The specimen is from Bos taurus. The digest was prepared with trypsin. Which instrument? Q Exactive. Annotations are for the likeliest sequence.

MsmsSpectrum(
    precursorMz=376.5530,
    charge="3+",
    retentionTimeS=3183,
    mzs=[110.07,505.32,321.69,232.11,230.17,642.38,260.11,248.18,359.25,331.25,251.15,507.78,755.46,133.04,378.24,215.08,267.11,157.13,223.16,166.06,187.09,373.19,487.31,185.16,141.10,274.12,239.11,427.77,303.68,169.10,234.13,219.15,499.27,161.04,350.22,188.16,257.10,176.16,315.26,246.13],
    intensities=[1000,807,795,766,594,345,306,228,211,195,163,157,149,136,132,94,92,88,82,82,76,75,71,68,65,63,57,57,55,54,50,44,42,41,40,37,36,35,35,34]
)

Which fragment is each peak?
* 110.07 = imm(H)
* 505.32 = y2
* 321.69 = y3^2
* 232.11 = int. C[Carbamidomethyl]V-CO
* 230.17 = cleaved tag
* 642.38 = y3
* 260.11 = int. C[Carbamidomethyl]V
* 359.25 = y1-NH3
* 251.15 = int. LH
* 507.78 = y6^2
* 755.46 = y4
* 133.04 = imm(C(cam))
* 378.24 = y4^2
* 267.11 = int. HE
* 223.16 = int. LH-CO
* 373.19 = b3
* 487.31 = y2-H2O
* 274.12 = b2
* 239.11 = int. HE-CO
* 427.77 = y5^2
* 499.27 = y6-NH3^2
* 350.22 = int. VLH
* 246.13 = a2

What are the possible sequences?
LC[Carbamidomethyl]VLHEK[TMT6plex]
Confidence in the match: 99%

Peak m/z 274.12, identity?
mz=274.12; ion=b2; description=the first 2 residues (LC), charge 1+

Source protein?
Albumin (ALB, P02769), residues 483 to 489 (not unique: other genes encoding it, 1).

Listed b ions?
b2 and b3.

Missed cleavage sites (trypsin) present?
Missed cleavages: none.